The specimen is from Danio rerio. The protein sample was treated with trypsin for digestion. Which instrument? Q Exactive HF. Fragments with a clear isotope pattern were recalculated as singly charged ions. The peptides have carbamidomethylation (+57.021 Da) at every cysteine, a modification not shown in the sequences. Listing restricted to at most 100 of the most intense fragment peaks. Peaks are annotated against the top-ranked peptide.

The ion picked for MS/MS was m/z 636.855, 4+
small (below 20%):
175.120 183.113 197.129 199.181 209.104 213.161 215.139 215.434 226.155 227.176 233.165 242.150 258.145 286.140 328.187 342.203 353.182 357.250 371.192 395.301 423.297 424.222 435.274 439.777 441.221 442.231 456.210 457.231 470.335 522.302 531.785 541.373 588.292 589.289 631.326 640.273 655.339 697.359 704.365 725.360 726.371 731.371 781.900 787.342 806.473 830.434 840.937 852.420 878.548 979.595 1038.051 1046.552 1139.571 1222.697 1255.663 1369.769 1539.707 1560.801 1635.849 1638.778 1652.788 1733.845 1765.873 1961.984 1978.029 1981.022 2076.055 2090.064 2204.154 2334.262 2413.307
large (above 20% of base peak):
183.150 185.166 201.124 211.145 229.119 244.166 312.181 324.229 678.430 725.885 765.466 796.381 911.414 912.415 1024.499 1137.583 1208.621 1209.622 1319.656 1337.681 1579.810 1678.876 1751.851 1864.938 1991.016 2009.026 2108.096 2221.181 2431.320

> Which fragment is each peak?
* 244.166 = y2
* 357.250 = y3
* 470.335 = y4
* 541.373 = y5
* 678.430 = y6
* 765.466 = y7
* 878.548 = y8
* 439.777 = y8++
* 979.595 = y9
* 1222.697 = y11
* 1369.769 = y12
* 2009.026 = y18
* 2108.096 = y19
* 2221.181 = y20
* 2334.262 = y21
* 2431.320 = y22
* 211.145 = b2
* 324.229 = b3
* 1038.051 = b19++
* 226.155 = y2-H2O
* 1991.016 = y18-H2O
* 2204.154 = y20-NH3
* 2413.307 = y22-H2O
* 183.150 = a2
* 258.145 = VGT internal
* 423.297 = PILV internal
* 435.274 = HAIL internal

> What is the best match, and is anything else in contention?
IPILVGTTNHEFGWTLSHAILPK
Probability: 0.99

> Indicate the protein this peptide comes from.
Carboxylic ester hydrolase (ces3, Q1LUZ9), residues 330 to 352.

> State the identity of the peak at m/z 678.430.
m/z 678.430 = y6; the last 6 residues (HAILPK), charge 1+.

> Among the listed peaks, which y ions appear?
y2, y3, y4, y5, y6, y7, y8, y9, y11, y12, y18, y19, y20, y21 and y22.

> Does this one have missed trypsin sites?
None.